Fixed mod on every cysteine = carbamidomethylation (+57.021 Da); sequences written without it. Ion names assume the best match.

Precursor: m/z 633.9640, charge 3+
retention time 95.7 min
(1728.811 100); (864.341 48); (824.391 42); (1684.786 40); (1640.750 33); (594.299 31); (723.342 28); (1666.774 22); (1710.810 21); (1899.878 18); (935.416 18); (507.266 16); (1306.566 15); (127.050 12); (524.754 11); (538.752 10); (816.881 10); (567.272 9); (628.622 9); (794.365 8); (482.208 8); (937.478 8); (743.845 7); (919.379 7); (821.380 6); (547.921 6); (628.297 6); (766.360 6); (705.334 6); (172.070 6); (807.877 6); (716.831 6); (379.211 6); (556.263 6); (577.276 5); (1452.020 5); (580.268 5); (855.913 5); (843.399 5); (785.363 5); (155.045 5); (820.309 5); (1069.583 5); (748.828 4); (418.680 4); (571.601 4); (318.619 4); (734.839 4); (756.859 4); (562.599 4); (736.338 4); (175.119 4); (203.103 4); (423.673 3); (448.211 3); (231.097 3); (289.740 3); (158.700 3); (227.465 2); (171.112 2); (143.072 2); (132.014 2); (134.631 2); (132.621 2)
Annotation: 155.045 -> b2-NH3, 172.070 -> b2, 175.119 -> y1, 203.103 -> int. TE-CO, 231.097 -> int. TE, 379.211 -> y3, 507.266 -> y5, 577.276 -> y6-NH3, 594.299 -> y6, 705.334 -> y7-H2O, 723.342 -> y7, 756.859 -> y14-H2O(2+), 807.877 -> y15-NH3(2+), 824.391 -> y8, 855.913 -> y16-H2O(2+), 864.341 -> b8, 937.478 -> y9, 1710.810 -> y16-H2O, 1728.811 -> y16, 1899.878 -> precursor
Suggested sequence: GNPTVEVEVLTESGAFGR with a calcium ion in place of two protons (+37.947 Da) (unlocalised)
How sure: 0.90
Also possible: none

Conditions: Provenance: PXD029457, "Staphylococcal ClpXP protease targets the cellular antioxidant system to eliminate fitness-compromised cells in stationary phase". Material from Staphylococcus aureus was analysed. The sample was digested using trypsin. For these measurements the instrument was Orbitrap Fusion Lumos.